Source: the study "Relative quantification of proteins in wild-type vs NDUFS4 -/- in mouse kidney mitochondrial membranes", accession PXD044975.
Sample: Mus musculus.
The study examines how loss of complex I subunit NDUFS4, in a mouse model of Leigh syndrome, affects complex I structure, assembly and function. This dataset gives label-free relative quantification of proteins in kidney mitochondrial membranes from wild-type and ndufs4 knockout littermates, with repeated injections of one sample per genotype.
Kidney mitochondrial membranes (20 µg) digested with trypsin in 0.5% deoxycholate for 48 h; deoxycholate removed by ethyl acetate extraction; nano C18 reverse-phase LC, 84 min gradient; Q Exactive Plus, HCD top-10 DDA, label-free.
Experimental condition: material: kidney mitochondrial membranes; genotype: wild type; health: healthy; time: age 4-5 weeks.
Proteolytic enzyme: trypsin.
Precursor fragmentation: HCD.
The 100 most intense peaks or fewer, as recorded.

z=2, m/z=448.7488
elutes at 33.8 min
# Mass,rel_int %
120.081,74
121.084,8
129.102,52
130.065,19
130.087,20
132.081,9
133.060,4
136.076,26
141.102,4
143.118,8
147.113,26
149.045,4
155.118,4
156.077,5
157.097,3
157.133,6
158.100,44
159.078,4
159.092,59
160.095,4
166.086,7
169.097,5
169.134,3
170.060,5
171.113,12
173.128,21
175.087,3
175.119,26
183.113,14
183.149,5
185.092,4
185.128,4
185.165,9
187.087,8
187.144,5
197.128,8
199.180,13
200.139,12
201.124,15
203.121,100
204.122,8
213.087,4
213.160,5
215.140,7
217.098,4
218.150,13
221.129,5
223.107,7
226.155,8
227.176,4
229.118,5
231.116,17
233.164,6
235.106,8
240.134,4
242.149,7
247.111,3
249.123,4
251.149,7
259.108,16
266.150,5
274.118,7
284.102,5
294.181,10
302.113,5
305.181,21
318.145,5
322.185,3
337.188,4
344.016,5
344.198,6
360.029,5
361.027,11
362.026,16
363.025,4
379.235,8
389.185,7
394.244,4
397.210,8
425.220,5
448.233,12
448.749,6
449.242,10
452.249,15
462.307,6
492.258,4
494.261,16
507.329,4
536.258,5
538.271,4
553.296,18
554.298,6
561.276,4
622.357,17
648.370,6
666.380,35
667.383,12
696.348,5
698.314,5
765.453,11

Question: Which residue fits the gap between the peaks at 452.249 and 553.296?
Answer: Here the gap is 101.047, a match for threonine (T) with its residue mass of 101.048.

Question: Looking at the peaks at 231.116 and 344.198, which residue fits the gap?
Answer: The difference is 113.082, which corresponds to leucine or isoleucine (L/I), residue mass 113.084.

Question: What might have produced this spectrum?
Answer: {"MVLTFSAK": "almost certain"}

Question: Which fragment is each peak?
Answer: 203.121 [a2]; 120.081 [Imm-F]; 129.102 [y1-18]; 666.380 [y6]; 147.113 [y1]; 305.181 [y3]; 130.087 [y1-17]; 553.296 [y5]; 231.116 [b2]; 201.124 [y2-17]; 452.249 [y4]; 218.150 [y2]; 667.383 [y6 13C]; 200.139 [y2-18]; 765.453 [y7]; 449.242 [internal LTFS]; 204.122 [a2 13C]; 121.084 [Imm-F 13C]; 344.198 [b3]; 448.749 [prec(2+)]; 554.298 [y5 13C]; 648.370 [y6-18]

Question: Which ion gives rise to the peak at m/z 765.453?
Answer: mz=765.453; ion=y7; description=the last 7 residues (VLTFSAK), charge 1+

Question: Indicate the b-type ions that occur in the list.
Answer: b2 and b3.